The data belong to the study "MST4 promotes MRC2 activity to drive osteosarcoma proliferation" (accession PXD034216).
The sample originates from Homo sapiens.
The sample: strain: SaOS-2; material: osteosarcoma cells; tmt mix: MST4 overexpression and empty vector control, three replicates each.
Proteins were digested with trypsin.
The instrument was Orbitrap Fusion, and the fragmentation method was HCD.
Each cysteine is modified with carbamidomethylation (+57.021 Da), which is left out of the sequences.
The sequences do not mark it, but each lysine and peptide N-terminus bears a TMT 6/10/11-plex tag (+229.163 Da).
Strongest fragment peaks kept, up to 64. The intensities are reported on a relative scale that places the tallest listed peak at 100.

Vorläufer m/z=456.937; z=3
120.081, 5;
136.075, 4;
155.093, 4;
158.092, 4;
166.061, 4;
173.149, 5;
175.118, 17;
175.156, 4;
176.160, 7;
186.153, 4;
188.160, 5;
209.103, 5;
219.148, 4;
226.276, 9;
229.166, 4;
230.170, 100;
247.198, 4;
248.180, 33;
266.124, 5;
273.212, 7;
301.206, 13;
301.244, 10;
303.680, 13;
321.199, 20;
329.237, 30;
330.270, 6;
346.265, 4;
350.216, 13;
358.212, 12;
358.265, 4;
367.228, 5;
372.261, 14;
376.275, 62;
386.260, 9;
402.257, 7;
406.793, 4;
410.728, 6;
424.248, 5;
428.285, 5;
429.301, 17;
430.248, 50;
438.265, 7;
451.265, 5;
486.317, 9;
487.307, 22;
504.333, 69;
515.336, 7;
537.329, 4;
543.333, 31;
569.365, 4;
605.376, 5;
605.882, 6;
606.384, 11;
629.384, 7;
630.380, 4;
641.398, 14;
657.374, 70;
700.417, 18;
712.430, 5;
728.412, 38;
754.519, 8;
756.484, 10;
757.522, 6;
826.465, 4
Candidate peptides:
  AEINAHQK - 99%
Modifications: only the fixed ones; Molecular formula: C54[13C]8H103N15[15N]2O17; Monoisotopic mass: 1367.7927 Da; Intensity explained: 62%; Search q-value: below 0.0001; Protein match: Tectonic-2 (TCTN2, Q96GX1); Residues: 404-411; Protein's organism: Homo sapiens; Precursor neutral mass: 1367.789 Da; Order not shown by the fragments: none
Matched peaks:
- 376.28: y1
- 504.33: y2
- 641.40: y3
- 321.20: y3^2+
- 712.43: y4
- 826.47: y5
- 301.21: b1
- 430.25: b2
- 543.33: b3
- 657.37: b4
- 728.41: b5
- 358.27: y1-H2O
- 487.31: y2-NH3
- 273.21: a1
- 402.26: a2
- 515.34: a3
- 629.38: a4
- 700.42: a5
- 451.27: precursor-NH3^3+
- 209.10: int AH
- 266.12: int HQ
- 230.17: cleaved tag